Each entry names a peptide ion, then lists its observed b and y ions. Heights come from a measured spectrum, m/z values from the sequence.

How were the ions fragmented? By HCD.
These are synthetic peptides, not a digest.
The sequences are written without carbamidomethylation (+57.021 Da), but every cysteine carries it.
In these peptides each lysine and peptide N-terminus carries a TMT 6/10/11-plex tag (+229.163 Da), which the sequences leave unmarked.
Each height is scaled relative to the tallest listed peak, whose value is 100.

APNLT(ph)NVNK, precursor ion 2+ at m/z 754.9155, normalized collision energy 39
(301.207 100) = b1;
(376.276 41) = y1;
(398.260 3) = b2;
(490.319 45) = y2;
(512.303 21) = b3;
(589.387 16) = y3;
(604.816 3) = y8^2;
(625.387 14) = b4;
(703.430 28) = y4

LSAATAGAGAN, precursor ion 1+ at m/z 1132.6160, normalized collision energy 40
(133.061 7) = y1;
(204.098 2) = y2;
(261.119 2) = y3;
(343.254 66) = b1;
(389.178 1) = y5;
(430.286 100) = b2;
(501.323 91) = b3;
(572.361 79) = b4;
(673.408 40) = b5;
(744.445 14) = b6;
(801.467 21) = b7;
(872.504 5) = b8;
(929.525 3) = b9

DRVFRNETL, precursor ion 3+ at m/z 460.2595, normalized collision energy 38
(132.102 100) = y1;
(233.150 46) = y2;
(251.153 96) = b2^2;
(300.687 11) = b3^2;
(345.197 89) = b1;
(374.221 61) = b4^2;
(452.272 39) = b5^2;
(509.293 21) = b6^2;
(517.791 68) = y8^2;
(573.815 11) = b7^2;
(624.338 7) = b8^2;
(632.336 11) = y5;
(747.435 7) = b4;
(779.405 25) = y6;
(878.473 25) = y7

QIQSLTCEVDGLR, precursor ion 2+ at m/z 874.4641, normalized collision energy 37
(175.119 33) = y1;
(288.203 3) = y2;
(345.224 100) = y3;
(358.229 54) = b1;
(460.251 4) = y4;
(471.313 18) = b2;
(559.320 10) = y5;
(599.371 18) = b3;
(686.403 17) = b4;
(688.362 3) = y6;
(799.488 12) = b5;
(848.393 4) = y7;
(900.535 8) = b6;
(949.441 6) = y8;
(1060.566 3) = b7;
(1062.525 3) = y9;
(1149.557 11) = y10;
(1189.608 8) = b8;
(1277.615 10) = y11;
(1288.677 2) = b9;
(1390.699 12) = y12;
(1403.704 7) = b10;
(1460.725 2) = b11